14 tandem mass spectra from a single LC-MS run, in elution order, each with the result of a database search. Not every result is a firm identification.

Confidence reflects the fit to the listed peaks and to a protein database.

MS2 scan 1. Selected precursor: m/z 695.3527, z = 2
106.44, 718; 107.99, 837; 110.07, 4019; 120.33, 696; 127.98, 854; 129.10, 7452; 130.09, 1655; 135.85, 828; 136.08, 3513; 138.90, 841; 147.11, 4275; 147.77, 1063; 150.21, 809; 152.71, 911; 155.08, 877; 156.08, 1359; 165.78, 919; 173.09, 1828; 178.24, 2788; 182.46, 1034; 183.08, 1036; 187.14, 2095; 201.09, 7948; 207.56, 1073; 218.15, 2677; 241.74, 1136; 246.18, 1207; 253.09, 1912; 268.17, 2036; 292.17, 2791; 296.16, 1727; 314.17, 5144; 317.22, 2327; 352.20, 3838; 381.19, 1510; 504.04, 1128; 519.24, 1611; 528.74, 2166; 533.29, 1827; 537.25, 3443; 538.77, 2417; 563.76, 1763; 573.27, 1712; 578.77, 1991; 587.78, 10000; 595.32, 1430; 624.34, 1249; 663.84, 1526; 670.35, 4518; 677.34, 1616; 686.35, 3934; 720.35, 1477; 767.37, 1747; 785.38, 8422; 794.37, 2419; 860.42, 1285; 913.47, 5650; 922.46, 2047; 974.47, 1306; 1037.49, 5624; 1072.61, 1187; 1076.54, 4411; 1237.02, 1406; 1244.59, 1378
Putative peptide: EAIYKN(+0.98)HTDAVK
Match confidence: 99%
Other contenders: none
Precursor error: -2.0 ppm
Fragment ions:
110.07 → immonium H
129.10 → y1-H2O
130.09 → y1-NH3
136.08 → immonium Y
147.11 → y1
173.09 → a2
183.08 → b2-H2O
201.09 → b2
246.18 → y2
253.09 → internal N(+0.98)H
292.17 → internal YK
296.16 → b3-H2O
314.17 → b3
317.22 → y3
381.19 → internal KN(+0.98)H
533.29 → y5
537.25 → b9^2+
538.77 → y9^2+
563.76 → b10-H2O^2+
595.32 → y10^2+
670.35 → y6
686.35 → p-H2O^2+
720.35 → b6
767.37 → y7-H2O
785.38 → y7
913.47 → y8
1076.54 → y9

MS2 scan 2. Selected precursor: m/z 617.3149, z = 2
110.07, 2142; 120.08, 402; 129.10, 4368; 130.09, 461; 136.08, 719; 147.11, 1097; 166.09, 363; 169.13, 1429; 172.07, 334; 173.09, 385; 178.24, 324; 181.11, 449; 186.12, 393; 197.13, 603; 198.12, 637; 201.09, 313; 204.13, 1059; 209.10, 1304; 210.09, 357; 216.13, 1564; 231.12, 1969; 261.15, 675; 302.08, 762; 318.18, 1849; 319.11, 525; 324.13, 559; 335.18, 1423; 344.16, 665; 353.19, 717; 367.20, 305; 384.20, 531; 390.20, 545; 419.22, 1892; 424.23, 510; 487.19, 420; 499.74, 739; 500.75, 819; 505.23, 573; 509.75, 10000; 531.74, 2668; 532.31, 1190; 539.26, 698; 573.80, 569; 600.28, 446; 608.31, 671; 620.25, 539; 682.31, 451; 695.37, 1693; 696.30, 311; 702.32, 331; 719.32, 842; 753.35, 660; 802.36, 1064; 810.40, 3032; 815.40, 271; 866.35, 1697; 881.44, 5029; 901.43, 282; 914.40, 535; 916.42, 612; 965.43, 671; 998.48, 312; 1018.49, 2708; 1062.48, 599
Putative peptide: no peptide assigned

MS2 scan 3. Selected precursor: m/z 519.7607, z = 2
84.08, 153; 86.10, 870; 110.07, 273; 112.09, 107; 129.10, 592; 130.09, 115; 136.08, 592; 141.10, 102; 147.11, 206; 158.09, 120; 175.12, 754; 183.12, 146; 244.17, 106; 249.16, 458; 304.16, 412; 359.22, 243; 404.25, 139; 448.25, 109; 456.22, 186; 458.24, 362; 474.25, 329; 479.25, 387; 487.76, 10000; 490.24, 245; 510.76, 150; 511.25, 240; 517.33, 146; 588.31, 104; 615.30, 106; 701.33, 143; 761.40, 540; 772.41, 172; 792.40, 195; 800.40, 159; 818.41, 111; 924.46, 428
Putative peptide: (+26.02)-RGFGM(+15.99)SSVR
Match confidence: 35%
Other contenders: none
Fragment ions:
112.09 → immonium R-NH3
158.09 → y1-NH3
175.12 → y1
183.12 → b1
359.22 → a3
448.25 → y4
487.76 → p-CH4SO^2+
510.76 → p-H2O^2+
511.25 → p-NH3^2+
588.31 → y6-CH4SO
701.33 → b7-CH4SO
792.40 → y8-CH4SO
800.40 → b8-CH4SO

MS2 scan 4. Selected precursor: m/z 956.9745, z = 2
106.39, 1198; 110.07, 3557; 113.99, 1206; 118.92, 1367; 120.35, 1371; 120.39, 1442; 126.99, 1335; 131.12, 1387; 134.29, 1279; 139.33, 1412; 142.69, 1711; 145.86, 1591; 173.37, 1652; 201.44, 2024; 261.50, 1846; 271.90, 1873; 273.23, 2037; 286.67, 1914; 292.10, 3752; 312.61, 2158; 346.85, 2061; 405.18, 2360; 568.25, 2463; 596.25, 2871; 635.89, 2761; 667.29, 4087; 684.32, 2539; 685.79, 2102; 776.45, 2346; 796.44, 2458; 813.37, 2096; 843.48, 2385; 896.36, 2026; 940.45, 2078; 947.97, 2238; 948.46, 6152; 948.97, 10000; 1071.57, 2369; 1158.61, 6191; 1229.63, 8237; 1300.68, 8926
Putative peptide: QM(+31.99)LAHAASFQGTHVINR
Match confidence: 40%
Other contenders: none
Fragment ions:
110.07 → immonium H
292.10 → b2
405.18 → b3
596.25 → b5-NH3
667.29 → b6-NH3
684.32 → b6
796.44 → y7
947.97 → p-H2O^2+
948.46 → p-NH3^2+
948.97 → p-NH3^2+ iso1
1071.57 → y9
1158.61 → y10
1229.63 → y11
1300.68 → y12

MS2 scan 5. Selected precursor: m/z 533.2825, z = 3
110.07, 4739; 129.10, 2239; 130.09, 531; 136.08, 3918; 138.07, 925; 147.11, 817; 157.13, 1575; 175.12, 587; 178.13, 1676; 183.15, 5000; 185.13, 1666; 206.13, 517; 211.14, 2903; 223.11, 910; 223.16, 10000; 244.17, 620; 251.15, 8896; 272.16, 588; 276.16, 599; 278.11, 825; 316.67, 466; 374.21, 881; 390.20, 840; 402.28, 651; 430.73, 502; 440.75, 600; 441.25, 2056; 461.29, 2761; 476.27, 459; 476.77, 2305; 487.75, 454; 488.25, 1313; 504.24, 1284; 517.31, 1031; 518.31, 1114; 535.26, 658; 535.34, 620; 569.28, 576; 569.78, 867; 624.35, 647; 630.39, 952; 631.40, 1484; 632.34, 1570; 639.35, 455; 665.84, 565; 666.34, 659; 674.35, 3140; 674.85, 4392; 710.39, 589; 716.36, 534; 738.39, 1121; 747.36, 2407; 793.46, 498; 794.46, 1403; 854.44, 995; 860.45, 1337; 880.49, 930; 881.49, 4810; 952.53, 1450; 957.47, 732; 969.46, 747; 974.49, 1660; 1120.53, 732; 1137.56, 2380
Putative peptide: not identified

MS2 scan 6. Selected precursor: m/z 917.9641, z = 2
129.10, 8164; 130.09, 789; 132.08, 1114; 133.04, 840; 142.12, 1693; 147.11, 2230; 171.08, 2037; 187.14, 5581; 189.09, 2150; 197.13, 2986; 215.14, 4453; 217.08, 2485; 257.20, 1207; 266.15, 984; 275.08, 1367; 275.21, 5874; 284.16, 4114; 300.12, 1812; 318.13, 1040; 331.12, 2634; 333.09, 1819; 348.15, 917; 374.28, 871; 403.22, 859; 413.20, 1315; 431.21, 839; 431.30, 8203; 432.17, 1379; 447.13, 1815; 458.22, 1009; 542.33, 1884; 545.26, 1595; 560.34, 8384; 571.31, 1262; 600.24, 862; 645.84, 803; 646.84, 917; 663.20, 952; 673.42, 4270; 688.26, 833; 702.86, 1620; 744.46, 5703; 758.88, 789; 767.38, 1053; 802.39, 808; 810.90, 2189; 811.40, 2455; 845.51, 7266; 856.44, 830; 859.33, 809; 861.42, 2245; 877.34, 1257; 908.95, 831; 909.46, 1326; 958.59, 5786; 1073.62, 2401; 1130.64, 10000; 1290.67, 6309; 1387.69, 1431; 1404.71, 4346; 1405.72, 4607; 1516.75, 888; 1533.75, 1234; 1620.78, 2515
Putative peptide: ITSENCGDLTAIEGVKGK
Match confidence: 85%
Other contenders: none
Precursor error: -0.3 ppm
Fragment ions:
129.10 → y1-H2O
130.09 → y1-NH3
147.11 → y1
171.08 → internal TS-H2O
187.14 → a2
189.09 → internal TS
197.13 → b2-H2O
215.14 → b2
217.08 → internal SE
275.08 → internal NCG
284.16 → b3-H2O
300.12 → internal TSE-H2O
318.13 → internal TSE
331.12 → internal SEN
403.22 → a4
413.20 → b4-H2O
431.21 → b4
431.30 → y4
432.17 → internal TSEN
545.26 → b5
645.84 → y13^2+
688.26 → b7-NH3
702.86 → y14^2+
767.38 → y15^2+
802.39 → y16-NH3^2+
810.90 → y16^2+
811.40 → y16^2+ iso1
861.42 → y17^2+
908.95 → p-H2O^2+
909.46 → p-NH3^2+
1130.64 → y11
1290.67 → y13
1387.69 → y14-NH3
1404.71 → y14
1405.72 → y14 iso1
1533.75 → y15
1620.78 → y16

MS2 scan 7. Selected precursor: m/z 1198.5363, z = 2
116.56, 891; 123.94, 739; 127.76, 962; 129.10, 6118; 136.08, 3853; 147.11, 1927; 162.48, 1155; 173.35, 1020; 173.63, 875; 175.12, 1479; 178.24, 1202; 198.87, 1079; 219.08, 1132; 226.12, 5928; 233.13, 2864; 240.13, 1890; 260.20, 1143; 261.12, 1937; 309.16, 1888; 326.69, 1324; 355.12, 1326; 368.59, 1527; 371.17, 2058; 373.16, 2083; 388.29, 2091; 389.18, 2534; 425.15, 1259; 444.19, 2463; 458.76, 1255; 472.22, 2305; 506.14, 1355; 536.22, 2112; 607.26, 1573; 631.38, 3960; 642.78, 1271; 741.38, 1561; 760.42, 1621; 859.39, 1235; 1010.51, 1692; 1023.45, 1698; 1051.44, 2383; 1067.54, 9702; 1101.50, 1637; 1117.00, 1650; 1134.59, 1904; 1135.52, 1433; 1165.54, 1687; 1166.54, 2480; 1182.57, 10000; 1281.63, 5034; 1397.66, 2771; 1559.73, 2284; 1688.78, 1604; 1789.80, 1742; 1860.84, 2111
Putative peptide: YPQM(+15.99)ATEYDVN(+0.98)GSYENEKIK
Match confidence: 99%
Other contenders: none
Precursor error: +2.3 ppm
Fragment ions:
129.10 → y1-H2O
136.08 → immonium Y
147.11 → y1
219.08 → internal M(+15.99)A
226.12 → internal PQ
233.13 → a2
260.20 → y2
261.12 → b2
371.17 → b3-H2O
373.16 → internal PQM(+15.99)
388.29 → y3
389.18 → b3
444.19 → internal PQM(+15.99)A
472.22 → b4-CH4SO
536.22 → b4
607.26 → b5
631.38 → y5
760.42 → y6
1010.51 → y8
1051.44 → b9-CH4SO
1067.54 → y9
1117.00 → y19^2+
1165.54 → y10-NH3
1166.54 → p-CH4SO^2+
1182.57 → y10
1281.63 → y11
1559.73 → y13
1688.78 → y14
1789.80 → y15
1860.84 → y16

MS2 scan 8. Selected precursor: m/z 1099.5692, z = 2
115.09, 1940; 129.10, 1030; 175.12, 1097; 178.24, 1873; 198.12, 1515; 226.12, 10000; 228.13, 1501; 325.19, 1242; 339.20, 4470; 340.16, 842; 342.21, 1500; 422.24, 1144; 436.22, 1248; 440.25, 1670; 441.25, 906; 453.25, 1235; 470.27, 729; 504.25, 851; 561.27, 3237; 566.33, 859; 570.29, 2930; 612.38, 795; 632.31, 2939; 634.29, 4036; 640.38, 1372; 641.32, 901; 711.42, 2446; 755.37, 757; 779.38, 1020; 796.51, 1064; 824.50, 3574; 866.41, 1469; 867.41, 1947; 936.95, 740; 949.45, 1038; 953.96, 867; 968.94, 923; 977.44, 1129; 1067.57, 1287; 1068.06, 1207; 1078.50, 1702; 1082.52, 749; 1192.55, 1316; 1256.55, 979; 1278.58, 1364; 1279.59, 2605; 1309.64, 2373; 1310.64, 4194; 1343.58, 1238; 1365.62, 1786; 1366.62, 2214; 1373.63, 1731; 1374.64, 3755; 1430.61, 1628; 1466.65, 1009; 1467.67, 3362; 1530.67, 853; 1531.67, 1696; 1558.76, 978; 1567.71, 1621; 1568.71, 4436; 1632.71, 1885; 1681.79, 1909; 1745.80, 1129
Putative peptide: KAAAQGIAIPTAVADNAPM(+15.99)NEK with an M+1 precursor
Match confidence: 80%
Other contenders: none
Fragment ions:
129.10 → y1-H2O
325.19 → b4-NH3
342.21 → b4
453.25 → b5-NH3
470.27 → b5
570.29 → y5-CH4SO
612.38 → a7
634.29 → y5
640.38 → b7
641.32 → y6-CH4SO
711.42 → b8
755.37 → y7-CH4SO
779.38 → y15^2+
796.51 → a9
824.50 → b9
1309.64 → y13-CH4SO
1310.64 → y13-CH4SO iso1
1373.63 → y13
1374.64 → y13 iso1

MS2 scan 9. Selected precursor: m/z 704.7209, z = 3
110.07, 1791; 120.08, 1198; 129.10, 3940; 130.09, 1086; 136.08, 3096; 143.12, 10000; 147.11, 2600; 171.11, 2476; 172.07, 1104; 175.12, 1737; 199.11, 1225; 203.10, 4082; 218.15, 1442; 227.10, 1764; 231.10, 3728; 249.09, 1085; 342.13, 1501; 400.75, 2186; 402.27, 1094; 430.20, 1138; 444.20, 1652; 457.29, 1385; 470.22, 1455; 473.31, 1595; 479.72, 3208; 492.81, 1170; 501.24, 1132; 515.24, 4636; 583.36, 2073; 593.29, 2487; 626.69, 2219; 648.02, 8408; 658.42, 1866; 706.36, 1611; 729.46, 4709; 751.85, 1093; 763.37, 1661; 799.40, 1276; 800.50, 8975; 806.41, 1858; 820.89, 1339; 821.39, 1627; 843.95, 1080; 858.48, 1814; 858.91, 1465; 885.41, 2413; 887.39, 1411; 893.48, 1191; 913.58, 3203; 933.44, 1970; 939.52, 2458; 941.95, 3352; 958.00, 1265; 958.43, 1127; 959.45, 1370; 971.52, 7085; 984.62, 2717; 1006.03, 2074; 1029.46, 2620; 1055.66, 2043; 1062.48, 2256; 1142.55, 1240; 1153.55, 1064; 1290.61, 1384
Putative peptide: GIPEDKAM(+15.99)QAAAIAAK(+57.02)AAIAK
Match confidence: 90%
Other contenders: none
Precursor error: -0.0 ppm
Fragment ions:
129.10 → y1-H2O
130.09 → y1-NH3
143.12 → a2
147.11 → y1
171.11 → b2
218.15 → y2
342.13 → internal PED
400.75 → y8^2+
402.27 → y4
457.29 → y9^2+
470.22 → internal PEDK
473.31 → y5
492.81 → y10^2+
648.02 → y19^3+
658.42 → y6
729.46 → y7
800.50 → y8
858.48 → y17^2+
913.58 → y9
939.52 → y19-CH4SO^2+
971.52 → y19^2+
984.62 → y10
1055.66 → y11

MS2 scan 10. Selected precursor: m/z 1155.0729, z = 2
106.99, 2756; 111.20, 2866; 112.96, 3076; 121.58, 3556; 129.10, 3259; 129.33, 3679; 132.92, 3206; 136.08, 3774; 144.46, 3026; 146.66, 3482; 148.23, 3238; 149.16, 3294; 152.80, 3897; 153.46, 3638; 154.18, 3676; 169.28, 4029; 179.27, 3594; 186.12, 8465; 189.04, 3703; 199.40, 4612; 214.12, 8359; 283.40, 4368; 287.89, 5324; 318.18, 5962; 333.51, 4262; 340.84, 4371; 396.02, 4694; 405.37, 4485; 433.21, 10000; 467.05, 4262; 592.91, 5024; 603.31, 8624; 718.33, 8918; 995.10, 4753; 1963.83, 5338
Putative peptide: NVADLTANM(+15.99)IIYQKDAVN(+0.98)GNK
Match confidence: 90%
Other contenders: none
Precursor error: -2.5 ppm
Fragment ions:
129.10 → y1-H2O
136.08 → immonium Y
186.12 → a2
214.12 → b2
318.18 → y3
433.21 → y4
603.31 → y6
718.33 → y7

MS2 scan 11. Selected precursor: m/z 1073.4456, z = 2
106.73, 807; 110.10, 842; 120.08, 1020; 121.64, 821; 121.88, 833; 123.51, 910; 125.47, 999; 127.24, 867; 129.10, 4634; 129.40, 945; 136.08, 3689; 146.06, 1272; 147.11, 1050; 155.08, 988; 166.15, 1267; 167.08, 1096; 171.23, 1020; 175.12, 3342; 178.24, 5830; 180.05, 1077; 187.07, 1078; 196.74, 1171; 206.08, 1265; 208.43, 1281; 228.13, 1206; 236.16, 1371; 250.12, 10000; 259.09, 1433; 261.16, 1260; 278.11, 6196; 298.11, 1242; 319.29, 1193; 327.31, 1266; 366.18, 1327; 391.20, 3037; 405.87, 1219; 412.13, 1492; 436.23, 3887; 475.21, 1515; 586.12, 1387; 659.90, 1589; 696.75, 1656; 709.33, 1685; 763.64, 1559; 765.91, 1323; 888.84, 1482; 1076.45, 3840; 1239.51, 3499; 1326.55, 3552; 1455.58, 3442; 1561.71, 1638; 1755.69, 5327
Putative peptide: NYIGGGEESYGFM(+31.99)ASDFNR
Match confidence: 90%
Other contenders: none
Precursor error: +1.0 ppm
Fragment ions:
120.08 → immonium F
136.08 → immonium Y
175.12 → y1
187.07 → internal GE
228.13 → internal IGG
250.12 → a2
259.09 → internal EE
278.11 → b2
391.20 → b3
436.23 → y3
709.33 → y6
1076.45 → y9
1239.51 → y10
1326.55 → y11
1455.58 → y12
1755.69 → y16

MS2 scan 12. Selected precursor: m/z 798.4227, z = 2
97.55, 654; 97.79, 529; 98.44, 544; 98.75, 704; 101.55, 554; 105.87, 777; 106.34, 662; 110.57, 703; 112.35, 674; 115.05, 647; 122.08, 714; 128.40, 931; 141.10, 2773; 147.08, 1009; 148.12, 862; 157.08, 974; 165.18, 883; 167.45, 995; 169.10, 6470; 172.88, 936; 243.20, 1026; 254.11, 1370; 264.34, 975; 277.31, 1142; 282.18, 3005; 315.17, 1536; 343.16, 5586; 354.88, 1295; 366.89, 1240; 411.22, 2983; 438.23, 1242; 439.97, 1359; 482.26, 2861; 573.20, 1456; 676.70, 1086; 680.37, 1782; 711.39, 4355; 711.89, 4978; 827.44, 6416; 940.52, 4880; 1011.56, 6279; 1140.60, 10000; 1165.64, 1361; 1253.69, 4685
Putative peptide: SSPAIEAIFE(+14.02)AYRK
Match confidence: 80%
Other contenders: none
Fragment ions:
141.10 → internal PA-CO
147.08 → a2
169.10 → internal PA
254.11 → b3-H2O
282.18 → internal PAI
315.17 → a4
343.16 → b4
411.22 → internal PAIE
438.23 → b5-H2O
482.26 → internal PAIEA
680.37 → y5
711.39 → y12^2+
711.89 → y12^2+ iso1
827.44 → y6
940.52 → y7
1011.56 → y8
1140.60 → y9
1253.69 → y10

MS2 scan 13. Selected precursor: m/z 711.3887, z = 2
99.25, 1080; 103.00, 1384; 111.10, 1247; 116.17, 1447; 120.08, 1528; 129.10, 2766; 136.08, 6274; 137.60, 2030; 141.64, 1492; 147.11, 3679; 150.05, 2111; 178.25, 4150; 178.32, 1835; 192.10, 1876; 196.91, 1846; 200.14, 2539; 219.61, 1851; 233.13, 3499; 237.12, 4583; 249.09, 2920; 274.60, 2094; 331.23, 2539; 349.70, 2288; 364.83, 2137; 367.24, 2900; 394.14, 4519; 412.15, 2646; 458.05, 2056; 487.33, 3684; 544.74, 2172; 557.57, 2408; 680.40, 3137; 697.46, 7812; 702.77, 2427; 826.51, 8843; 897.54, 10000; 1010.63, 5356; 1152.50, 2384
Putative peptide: no confident match

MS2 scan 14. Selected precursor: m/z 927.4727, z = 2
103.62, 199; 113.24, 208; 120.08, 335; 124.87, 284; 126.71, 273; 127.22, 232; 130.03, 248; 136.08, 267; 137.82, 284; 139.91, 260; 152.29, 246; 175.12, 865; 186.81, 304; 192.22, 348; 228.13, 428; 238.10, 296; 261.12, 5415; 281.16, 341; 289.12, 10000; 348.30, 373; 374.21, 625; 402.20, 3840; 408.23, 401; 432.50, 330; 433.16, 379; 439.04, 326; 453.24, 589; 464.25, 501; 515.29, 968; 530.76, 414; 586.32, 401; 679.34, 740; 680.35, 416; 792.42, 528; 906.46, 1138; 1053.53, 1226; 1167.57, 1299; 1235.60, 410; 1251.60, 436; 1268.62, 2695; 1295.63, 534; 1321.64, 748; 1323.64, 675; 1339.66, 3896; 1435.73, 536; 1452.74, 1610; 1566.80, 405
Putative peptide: (+26.02)-DFLIATNFNLNTTSTR
Match confidence: 85%
Other contenders: none
Precursor error: -0.6 ppm
Fragment ions:
120.08 → immonium F
175.12 → y1
228.13 → internal NL
261.12 → a2
289.12 → b2
374.21 → a3
402.20 → b3
464.25 → y4
515.29 → b4
586.32 → b5
679.34 → y6
792.42 → y7
906.46 → y8
1053.53 → y9
1167.57 → y10
1251.60 → y11-NH3
1268.62 → y11
1321.64 → y12-H2O
1339.66 → y12
1435.73 → y13-NH3
1452.74 → y13

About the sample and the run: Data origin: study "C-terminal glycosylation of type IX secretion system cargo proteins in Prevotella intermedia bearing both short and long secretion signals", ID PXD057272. The biological material was derived from Prevotella intermedia ATCC 25611 = DSM 20706. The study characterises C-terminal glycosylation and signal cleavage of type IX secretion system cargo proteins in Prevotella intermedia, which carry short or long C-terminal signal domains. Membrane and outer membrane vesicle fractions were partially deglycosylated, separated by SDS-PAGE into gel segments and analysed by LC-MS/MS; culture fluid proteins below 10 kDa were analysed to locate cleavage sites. Recorded for this sample: strain: ATCC 25611; medium: brain-heart infusion and tryptic soy broth with hemin, vitamin K and cysteine; time: 24 h growth. The protease used was trypsin. Instrument used: Orbitrap Fusion Lumos.